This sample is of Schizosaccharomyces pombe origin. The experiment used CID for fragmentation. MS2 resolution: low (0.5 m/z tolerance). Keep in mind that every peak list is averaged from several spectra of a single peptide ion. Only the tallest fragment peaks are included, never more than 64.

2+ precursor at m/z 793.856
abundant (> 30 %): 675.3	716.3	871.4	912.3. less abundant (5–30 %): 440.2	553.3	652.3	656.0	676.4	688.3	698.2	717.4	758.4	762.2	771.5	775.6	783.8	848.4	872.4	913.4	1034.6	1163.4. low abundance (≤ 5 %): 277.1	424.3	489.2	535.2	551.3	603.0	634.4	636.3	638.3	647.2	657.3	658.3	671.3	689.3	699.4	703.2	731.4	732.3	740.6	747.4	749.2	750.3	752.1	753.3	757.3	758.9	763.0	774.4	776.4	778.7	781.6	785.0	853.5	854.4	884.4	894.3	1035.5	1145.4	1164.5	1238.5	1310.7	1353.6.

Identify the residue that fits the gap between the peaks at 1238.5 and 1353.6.
A difference of 115.1 is observed; it matches aspartate (D), residue mass 115.0.

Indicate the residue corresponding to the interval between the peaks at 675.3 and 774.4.
The match is valine (V): gap 99.1, residue mass 99.1.

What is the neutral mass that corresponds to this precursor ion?
Applying (m/z − 1.00728) × 2 yields 1585.697 Da.

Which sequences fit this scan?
{"YLM[Oxidation]EYPVPNDDSK": "confident"}

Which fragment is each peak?
424.3 b3 | 535.2 b4-H2O | 553.3 b4 | 656.0 y11(2+) | 657.3 y6-H2O | 675.3 y6 | 676.4 y6 M+1 | 688.3 a5 | 698.2 b5-H2O | 716.3 b5 | 717.4 b5 M+1 | 757.3 y7-NH3 | 774.4 y7 | 853.5 y8-H2O | 871.4 y8 | 872.4 y8 M+1 | 884.4 a7 | 894.3 b7-H2O | 912.3 b7 | 913.4 b7 M+1 | 1034.6 y9 | 1035.5 y9 M+1 | 1145.4 y10-H2O | 1163.4 y10 | 1164.5 y10 M+1 | 1238.5 b10 | 1310.7 y11 | 1353.6 b11

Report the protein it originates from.
40 kDa peptidyl-prolyl cis-trans isomerase (wis2, Q11004), residues 233 to 245.

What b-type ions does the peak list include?
b3, b4, b5, b7, b10 and b11.